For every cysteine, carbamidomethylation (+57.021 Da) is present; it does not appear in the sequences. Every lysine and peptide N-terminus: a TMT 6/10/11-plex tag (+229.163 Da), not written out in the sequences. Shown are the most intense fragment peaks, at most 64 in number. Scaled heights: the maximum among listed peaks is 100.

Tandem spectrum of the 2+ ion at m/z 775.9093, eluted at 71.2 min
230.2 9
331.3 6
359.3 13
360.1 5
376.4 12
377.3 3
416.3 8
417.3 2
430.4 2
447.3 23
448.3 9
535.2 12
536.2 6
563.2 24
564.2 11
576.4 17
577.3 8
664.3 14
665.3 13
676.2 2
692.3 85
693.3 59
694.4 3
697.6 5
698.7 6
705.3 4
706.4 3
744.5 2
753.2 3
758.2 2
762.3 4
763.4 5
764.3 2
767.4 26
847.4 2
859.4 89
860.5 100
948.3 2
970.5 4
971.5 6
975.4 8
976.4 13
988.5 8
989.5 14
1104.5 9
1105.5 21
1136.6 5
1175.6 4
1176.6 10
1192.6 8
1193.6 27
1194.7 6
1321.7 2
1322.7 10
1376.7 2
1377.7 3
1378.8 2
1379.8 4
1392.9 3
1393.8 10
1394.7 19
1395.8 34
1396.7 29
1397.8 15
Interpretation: EGFEPGEEAK (very high)
Elemental formula: C63[13C]8H109N13[15N]2O23 | Calculated mass: 1549.8030 Da | Precursor error: +0.7 ppm | Matched intensity: 44% | Cleavages seen: 9 of 9 | Source protein: NEDD8-activating enzyme E1 catalytic subunit (PAPYR_10570, A0ABQ8U9H5) | Location: 29-38 | Protein's organism: Paratrimastix pyriformis | Neutral mass: 1549.804 Da
Labelled peaks:
- y6+, 859.4
- b4+, 692.3
- b3+, 563.2
- y2+, 447.3
- y3+, 576.4
- a4+, 664.3
- b1+, 359.3
- y1+, 376.4
- a3+, 535.2
- b3+ isotope, 564.2
- b8+, 1104.5
- y2+ isotope, 448.3
- b2+, 416.3
- b7+, 975.4
- y3+ isotope, 577.3
- y7+, 988.5
- y9+, 1192.6
- a1+, 331.3
- y7-NH3+, 971.5
- y4+, 705.3
- y5+, 762.3
- y7-H2O+, 970.5
- y1+ isotope, 377.3
- b2+ isotope, 417.3
- y5-H2O+, 744.5

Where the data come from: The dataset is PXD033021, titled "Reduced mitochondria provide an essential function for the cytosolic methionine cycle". Sampled organism(s): Paratrimastix pyriformis. Protease: trypsin. Instrument used: Orbitrap Fusion. Fragmentation used: CID. Expect fragment mass errors of up to 0.5 m/z.